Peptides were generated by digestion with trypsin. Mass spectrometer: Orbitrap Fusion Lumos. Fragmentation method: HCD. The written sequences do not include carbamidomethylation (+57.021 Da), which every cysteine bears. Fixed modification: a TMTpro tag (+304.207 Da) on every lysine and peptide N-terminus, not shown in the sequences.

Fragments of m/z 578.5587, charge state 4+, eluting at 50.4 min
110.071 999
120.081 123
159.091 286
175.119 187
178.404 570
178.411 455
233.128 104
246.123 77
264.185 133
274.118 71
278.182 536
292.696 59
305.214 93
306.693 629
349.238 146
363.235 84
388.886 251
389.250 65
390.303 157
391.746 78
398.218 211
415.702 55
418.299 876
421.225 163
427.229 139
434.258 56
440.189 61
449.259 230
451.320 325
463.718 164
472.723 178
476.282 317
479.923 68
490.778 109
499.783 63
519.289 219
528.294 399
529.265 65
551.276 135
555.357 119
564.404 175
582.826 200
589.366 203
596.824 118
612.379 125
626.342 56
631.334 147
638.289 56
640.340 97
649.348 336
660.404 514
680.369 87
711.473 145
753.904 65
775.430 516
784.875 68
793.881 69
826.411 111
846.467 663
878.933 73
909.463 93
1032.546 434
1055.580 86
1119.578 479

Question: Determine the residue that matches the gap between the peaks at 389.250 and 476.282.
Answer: Observed difference: 87.032. Matching residue: serine (S). Residue mass: 87.032.

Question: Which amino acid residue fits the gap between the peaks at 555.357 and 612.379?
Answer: The distance between the peaks is 57.022, which fits the residue mass of glycine (G), 57.021.

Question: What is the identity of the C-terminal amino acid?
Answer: R, that is, arginine.

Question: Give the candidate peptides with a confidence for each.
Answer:
* LHGLGDTGHSWADALSTIR (prob. 99%)

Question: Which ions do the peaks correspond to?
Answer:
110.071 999 Imm-H
120.081 123 unknown
159.091 286 Imm-W
175.119 187 y1
178.404 570 unknown
178.411 455 unknown
233.128 104 unknown
246.123 77 internal SW-CO
264.185 133 unknown
274.118 71 internal SW
278.182 536 b2^2
292.696 59 unknown
305.214 93 tag ion
306.693 629 b3^2
349.238 146 unknown
363.235 84 b4^2
388.886 251 unknown
389.250 65 y3
390.303 157 a1
391.746 78 b5^2
398.218 211 b9^3
415.702 55 unknown
418.299 876 b1
421.225 163 unknown
427.229 139 b10^3
434.258 56 unknown
440.189 61 unknown
449.259 230 b6^2
451.320 325 unknown
463.718 164 unknown
472.723 178 unknown
476.282 317 y4
479.923 68 unknown
490.778 109 b7-H2O^2
499.783 63 b7^2
519.289 219 b8-H2O^2
528.294 399 b8^2
529.265 65 unknown
551.276 135 b13^3
555.357 119 b2
564.404 175 unknown
582.826 200 unknown
589.366 203 y5
596.824 118 b9^2
612.379 125 b3
626.342 56 unknown
631.334 147 b10-H2O^2
638.289 56 unknown
640.340 97 b10^2
649.348 336 unknown
660.404 514 y6
680.369 87 unknown
711.473 145 unknown
753.904 65 unknown
775.430 516 y7
784.875 68 y15-H2O^2
793.881 69 y15^2
826.411 111 b13^2
846.467 663 y8
878.933 73 y17^2
909.463 93 b15-H2O^2
1032.546 434 y9
1055.580 86 b8
1119.578 479 y10

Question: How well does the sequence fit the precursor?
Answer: The m/z calculates to 578.5583, so the error is +0.7 ppm.

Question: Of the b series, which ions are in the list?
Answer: b1, b2, b3, b4, b5, b6, b7, b8, b9, b10 and b13.

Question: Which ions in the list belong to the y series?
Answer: y1, y3, y4, y5, y6, y7, y8, y9, y10, y15 and y17.

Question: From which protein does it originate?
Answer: Acyl-protein thioesterase 2 (LYPLA2, O95372), residues 30 to 48.